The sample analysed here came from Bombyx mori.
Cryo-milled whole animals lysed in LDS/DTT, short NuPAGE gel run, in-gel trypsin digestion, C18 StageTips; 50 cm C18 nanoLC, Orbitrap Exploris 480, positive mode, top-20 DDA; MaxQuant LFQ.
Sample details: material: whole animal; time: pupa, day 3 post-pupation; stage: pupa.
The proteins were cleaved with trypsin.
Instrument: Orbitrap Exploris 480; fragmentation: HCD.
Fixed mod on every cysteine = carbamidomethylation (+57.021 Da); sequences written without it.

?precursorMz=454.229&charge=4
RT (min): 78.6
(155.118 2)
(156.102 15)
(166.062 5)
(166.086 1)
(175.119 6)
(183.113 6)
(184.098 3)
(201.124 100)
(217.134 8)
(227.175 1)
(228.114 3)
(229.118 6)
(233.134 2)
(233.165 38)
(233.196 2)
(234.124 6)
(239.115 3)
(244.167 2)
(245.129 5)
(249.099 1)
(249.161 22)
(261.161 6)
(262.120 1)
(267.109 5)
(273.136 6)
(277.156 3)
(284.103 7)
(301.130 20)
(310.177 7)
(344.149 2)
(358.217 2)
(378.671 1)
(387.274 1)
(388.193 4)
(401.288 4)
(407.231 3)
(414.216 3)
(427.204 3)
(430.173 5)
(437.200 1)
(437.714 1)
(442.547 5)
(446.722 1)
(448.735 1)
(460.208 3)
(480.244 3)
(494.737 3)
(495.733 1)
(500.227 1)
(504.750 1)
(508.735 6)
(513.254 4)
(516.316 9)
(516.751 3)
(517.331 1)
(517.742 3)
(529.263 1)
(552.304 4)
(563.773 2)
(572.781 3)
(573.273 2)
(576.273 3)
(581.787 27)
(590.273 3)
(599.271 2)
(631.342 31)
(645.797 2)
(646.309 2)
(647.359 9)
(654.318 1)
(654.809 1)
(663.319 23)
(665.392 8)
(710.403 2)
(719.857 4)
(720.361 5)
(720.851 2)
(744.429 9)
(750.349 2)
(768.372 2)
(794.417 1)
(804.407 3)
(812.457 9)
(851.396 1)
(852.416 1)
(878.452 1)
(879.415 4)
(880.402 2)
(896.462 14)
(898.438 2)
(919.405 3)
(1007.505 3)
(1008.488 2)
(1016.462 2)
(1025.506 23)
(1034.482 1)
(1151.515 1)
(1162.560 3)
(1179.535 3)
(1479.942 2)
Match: DIFIYHEGERFPYK
Probability: 99%
PTMs: none | Calculated monoisotopic mass: 1812.8835 Da | Backbone bonds with an ion: 9 of 13 | Protein: Arylphorin (733005, Q1HPP4) | Position in protein: 674-687 | Protein's organism: Bombyx mori | Precursor neutral mass: 1812.887 Da
Marked peaks: 310.177 (y2); 407.231 (y3); 710.403 (y5); 896.462 (y7); 448.735 (y7 2+); 1025.506 (y8); 513.254 (y8 2+); 1162.560 (y9); 581.787 (y9 2+); 388.193 (y9 3+); 663.319 (y10 2+); 442.547 (y10 3+); 719.857 (y11 2+); 480.244 (y11 3+); 529.263 (y12 3+); 229.118 (b2); 878.452 (y7-H2O); 1007.505 (y8-H2O); 1008.488 (y8-NH3); 504.750 (y8-NH3 2+); 572.781 (y9-H2O 2+); 573.273 (y9-NH3 2+); 654.318 (y10-H2O 2+); 654.809 (y10-NH3 2+); 201.124 (a2); 217.134 (internal-FP-CO); 233.165 (internal-IF-CO); 239.115 (internal-HE-CO); 245.129 (internal-FP); 249.099 (internal-HE-H2O); 249.161 (internal-IY-CO); 261.161 (internal-IF); 267.109 (internal-HE); 273.136 (internal-YH-CO); 277.156 (internal-IY); 301.130 (internal-YH); 414.216 (internal-IYH); 430.173 (internal-YHE); 720.361 (y11 2+ isotope)